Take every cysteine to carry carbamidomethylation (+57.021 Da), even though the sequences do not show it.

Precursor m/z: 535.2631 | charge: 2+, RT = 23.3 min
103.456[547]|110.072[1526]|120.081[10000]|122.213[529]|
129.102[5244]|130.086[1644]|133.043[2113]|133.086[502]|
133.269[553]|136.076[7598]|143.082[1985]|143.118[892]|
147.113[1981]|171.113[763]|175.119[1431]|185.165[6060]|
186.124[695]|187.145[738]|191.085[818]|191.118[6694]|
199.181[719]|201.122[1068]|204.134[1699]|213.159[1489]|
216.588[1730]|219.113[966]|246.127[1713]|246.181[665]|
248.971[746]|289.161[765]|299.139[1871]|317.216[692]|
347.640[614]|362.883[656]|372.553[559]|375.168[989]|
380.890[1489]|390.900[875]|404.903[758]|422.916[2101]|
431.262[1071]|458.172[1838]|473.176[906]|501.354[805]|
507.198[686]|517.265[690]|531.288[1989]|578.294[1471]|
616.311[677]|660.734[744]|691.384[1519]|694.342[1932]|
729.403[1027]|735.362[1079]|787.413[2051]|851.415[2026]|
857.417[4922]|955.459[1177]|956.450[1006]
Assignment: AFCIM(+15.99)NLGK 0.99
Precursor error: +1.9 ppm
Bonds covered: 7 of 8
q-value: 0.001
Protein: Uncharacterized protein (H312_01427, A0A059F1T9)
Location: 189-197
Order not fixed by the main ion series: A1-F2
Fragment assignments: 120.081 F immonium | 191.118 a2 | 129.102 y1-H2O | 133.043 C(cam) immonium | 787.413 y7-CH4SO | 851.415 y7 | 147.113 y1 | 204.134 y2 | 130.086 y1-NH3 | 691.384 y6 | 578.294 y5 | 431.262 y4 | 375.168 internal-IM(+15.99)N | 219.113 b2 | 186.124 y2-H2O | 317.216 y3

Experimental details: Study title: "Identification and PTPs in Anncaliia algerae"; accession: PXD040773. The sample was taken from Anncaliia algerae. The study sought new polar tube proteins of the microsporidian Anncaliia algerae. Polar tubes were purified from germinated spores, and their proteins were extracted in three ways (total extract, SDS extract, and sequential SDS then DTT extract) and identified by LC-MS/MS. Sample details: material: purified polar tubes from germinated spores; extract: 2.5% SDS extract. Protease for the digest: trypsin. For these measurements the instrument was Q Exactive HF and fragmentation was done by HCD.